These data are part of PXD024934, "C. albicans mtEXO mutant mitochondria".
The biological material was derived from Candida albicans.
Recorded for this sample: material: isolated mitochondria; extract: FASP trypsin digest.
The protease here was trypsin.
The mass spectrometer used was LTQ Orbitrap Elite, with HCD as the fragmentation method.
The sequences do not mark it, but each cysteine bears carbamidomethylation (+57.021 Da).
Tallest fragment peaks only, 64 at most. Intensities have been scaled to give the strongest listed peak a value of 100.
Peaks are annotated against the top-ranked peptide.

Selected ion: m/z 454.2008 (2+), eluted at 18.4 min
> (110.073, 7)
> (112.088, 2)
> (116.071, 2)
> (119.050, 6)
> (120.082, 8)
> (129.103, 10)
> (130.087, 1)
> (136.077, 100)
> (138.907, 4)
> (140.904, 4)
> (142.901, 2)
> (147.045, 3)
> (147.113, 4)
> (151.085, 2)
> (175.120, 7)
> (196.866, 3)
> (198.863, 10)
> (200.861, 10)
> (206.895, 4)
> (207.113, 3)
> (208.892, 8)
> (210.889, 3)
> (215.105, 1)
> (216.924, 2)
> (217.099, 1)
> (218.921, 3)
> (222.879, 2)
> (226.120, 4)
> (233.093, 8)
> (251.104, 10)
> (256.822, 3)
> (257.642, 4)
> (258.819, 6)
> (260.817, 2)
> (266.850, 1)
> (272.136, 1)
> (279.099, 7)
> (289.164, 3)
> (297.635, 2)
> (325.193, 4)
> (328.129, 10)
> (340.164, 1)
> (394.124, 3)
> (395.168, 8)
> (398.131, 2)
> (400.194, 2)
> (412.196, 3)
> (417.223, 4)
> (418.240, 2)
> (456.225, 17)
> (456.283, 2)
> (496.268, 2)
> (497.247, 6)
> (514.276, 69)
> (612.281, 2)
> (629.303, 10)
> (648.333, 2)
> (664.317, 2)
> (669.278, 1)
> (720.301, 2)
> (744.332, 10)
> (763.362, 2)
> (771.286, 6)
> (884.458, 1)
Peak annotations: 112.088 -> immonium R-NH3, 136.077 -> immonium Y, 175.120 -> y1, 226.120 -> int PQ, 251.104 -> a2, 257.642 -> y4 2+, 272.136 -> y2-NH3, 279.099 -> b2, 289.164 -> y2, 340.164 -> int PQN, 394.124 -> b3, 400.194 -> y3-NH3, 417.223 -> y3, 496.268 -> y4-H2O, 497.247 -> y4-NH3, 514.276 -> y4, 612.281 -> y5-NH3, 629.303 -> y5, 744.332 -> y6
Plausible peptides:
1) YDDPQNR: almost certain, 99%
Formula: C37H54N12O15; Monoisotopic mass: 906.3832 Da; Mass error: +4.3 ppm; Explained intensity: 56%; Backbone bonds with an ion: 6 of 6; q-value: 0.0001; Species: Candida albicans; Observed mass: 906.387 Da